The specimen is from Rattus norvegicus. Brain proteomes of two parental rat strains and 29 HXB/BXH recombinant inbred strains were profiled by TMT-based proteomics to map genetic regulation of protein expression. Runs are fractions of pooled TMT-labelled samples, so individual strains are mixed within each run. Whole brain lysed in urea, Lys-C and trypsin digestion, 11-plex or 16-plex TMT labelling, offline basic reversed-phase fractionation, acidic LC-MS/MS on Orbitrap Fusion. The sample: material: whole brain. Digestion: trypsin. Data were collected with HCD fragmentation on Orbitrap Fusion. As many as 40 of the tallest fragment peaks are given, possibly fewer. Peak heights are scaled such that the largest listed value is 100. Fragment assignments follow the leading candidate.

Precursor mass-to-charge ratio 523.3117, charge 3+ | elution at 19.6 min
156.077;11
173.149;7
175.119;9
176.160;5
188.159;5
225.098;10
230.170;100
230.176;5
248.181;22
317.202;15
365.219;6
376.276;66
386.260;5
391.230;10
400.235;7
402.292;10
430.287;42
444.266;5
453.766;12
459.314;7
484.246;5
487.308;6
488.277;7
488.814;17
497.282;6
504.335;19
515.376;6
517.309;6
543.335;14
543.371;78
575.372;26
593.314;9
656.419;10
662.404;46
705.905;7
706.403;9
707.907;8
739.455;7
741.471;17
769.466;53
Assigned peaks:
mz,ion
376.276,y1
504.335,y2
575.372,y3
662.404,y4
400.235,y5++
317.202,b1
430.287,b2
543.371,b3
769.466,b5
453.766,b6++
497.282,b7++
487.308,y2-NH3
391.230,y5-H2O++
488.277,b7-H2O++
402.292,a2
515.376,a3
741.471,a5
517.309,parent-H2O+++
225.098,internal-HS
230.170,whole tag
Best match: (tmt)-SILPEHSAQK(tmt) (confident, 99%)
Modified residues: a TMT 6/10/11-plex tag on the N-terminus and a TMT 6/10/11-plex tag on K10
Monoisotopic mass: 1566.9135 Da
Matched intensity: 76%
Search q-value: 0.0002
Protein match: Apoptotic chromatin condensation inducer in the nucleus (Acin1, E9PST5)
Taxon: Rattus norvegicus